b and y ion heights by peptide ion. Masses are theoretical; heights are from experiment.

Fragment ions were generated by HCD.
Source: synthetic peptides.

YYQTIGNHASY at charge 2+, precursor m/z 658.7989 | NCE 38
• 182.081;100 <y1>
• 269.113;42 <y2>
• 296.130;15 <y5²⁺>
• 327.134;32 <b2>
• 455.193;8 <b3>
• 477.209;41 <y4>
• 591.252;10 <y5>
• 648.274;50 <y6>
• 726.346;7 <b6>
• 761.358;28 <y7>
• 862.405;25 <y8>

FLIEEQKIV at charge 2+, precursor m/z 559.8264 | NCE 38
• 118.086;15 <y1>
• 231.170;15 <y2>
• 261.160;100 <b2>
• 359.265;29 <y3>
• 374.244;8 <b3>
• 487.324;6 <y4>
• 503.286;5 <b4>
• 616.366;6 <y5>
• 632.329;4 <b5>
• 745.409;12 <y6>
• 858.493;9 <y7>

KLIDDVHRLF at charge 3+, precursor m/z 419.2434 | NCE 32
• 166.086;11 <y1>
• 242.186;3 <b2>
• 279.170;5 <y2>
• 286.669;70 <y4²⁺>
• 336.203;42 <y5²⁺>
• 355.270;4 <b3>
• 393.716;11 <y6²⁺>
• 411.229;3 <b7²⁺>
• 435.271;46 <y3>
• 451.230;22 <y7²⁺>
• 470.297;3 <b4>
• 489.280;2 <b8²⁺>
• 507.772;26 <y8²⁺>
• 564.314;17 <y9²⁺>
• 572.330;95 <y4>
• 585.324;18 <b5>
• 671.399;28 <y5>
• 786.426;32 <y6>
• 901.453;100 <y7>
• 1014.537;11 <y8>

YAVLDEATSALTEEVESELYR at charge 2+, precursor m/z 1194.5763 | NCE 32
• 175.119;42 <y1>
• 235.108;100 <b2>
• 334.176;84 <b3>
• 338.182;19 <y2>
• 451.266;24 <y3>
• 667.341;31 <y5>
• 796.384;41 <y6>
• 895.452;26 <y7>
• 1024.495;40 <y8>
• 1153.537;44 <y9>
• 1254.585;87 <y10>
• 1367.669;77 <y11>
• 1438.706;61 <y12>
• 1525.738;44 <y13>
• 1626.786;66 <y14>
• 1697.823;64 <y15>